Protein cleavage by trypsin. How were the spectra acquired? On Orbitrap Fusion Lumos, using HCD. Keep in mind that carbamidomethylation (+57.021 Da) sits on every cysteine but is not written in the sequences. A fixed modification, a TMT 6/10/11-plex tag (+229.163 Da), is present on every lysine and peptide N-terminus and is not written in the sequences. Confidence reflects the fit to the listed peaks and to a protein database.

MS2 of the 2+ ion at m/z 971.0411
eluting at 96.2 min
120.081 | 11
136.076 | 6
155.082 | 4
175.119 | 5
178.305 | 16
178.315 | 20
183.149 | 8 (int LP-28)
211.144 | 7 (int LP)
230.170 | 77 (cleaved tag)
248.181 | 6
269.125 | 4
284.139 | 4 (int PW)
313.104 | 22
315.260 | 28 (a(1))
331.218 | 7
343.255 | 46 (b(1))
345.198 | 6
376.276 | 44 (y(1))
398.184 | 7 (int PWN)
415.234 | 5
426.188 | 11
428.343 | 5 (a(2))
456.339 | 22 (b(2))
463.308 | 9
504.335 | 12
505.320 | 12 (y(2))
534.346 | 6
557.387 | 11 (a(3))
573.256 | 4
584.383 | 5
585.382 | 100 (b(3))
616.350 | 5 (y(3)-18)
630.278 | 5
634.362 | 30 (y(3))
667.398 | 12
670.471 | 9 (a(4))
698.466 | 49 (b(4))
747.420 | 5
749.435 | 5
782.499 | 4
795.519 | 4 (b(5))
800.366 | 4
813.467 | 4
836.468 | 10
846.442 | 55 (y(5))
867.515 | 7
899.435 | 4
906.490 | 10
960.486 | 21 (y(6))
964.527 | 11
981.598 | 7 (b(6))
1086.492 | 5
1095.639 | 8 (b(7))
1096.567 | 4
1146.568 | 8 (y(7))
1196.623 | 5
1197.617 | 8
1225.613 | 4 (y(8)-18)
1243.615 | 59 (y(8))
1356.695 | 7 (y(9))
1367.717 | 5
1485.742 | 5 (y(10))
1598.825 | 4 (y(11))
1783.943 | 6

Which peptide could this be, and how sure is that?
IIELPWNPDEEK
Probability: 0.99

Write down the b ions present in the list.
b1, b2, b3, b4, b5, b6 and b7.